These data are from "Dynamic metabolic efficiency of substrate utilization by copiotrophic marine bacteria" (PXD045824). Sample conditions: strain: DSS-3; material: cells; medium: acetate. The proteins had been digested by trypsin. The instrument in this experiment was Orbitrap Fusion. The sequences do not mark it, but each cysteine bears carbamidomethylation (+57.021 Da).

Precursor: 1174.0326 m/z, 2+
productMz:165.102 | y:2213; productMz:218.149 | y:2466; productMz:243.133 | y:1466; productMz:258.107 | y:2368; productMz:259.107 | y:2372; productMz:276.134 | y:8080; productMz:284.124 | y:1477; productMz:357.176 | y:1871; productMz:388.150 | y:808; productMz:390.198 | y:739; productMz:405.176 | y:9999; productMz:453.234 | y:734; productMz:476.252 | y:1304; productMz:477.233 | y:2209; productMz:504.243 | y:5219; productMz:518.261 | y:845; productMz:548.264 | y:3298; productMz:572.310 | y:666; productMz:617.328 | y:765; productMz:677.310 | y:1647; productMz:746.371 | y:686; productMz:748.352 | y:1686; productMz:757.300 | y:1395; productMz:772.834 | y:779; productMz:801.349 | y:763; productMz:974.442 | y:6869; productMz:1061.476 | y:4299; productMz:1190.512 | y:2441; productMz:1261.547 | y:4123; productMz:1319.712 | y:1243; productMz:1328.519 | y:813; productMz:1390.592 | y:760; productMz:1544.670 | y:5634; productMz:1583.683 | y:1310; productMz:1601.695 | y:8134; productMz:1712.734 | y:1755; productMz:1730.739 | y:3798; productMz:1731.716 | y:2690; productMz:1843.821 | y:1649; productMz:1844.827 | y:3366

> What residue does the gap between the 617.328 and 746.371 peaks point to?
gap=129.043; residue=glutamate (E); residue mass=129.043

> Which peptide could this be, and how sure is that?
FQEVLEGPGEAESPEAEASGDAK, probability 99%

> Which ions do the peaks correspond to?
ion	m/z
y2	218.149
LE internal	243.133
QE internal	258.107
b2-NH3	259.107
b2	276.134
EGP internal	284.124
QEV internal	357.176
b3-NH3	388.150
y4	390.198
b3	405.176
a4	476.252
y5	477.233
b4	504.243
y6	548.264
b5	617.328
y7	677.310
b6	746.371
y8	748.352
y16²⁺	772.834
y17²⁺	801.349
y10	974.442
y11	1061.476
y12	1190.512
y13	1261.547
y14	1390.592
y16	1544.670
y17-H2O	1583.683
y17	1601.695
y18-H2O	1712.734
y18	1730.739
y19	1843.821
y19 isotope	1844.827

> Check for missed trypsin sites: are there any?
Missed sites: 0.

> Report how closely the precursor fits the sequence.
Against the calculated m/z of 1174.0322, the error is +0.3 ppm.

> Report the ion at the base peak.
The ion observed at m/z 405.176 is b3. It represents the first 3 residues (FQE), charge 1+.

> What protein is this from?
Carbon monoxide dehydrogenase operon G protein (coxG, Q5LT97, Ruegeria pomeroyi), residues 141 to 163.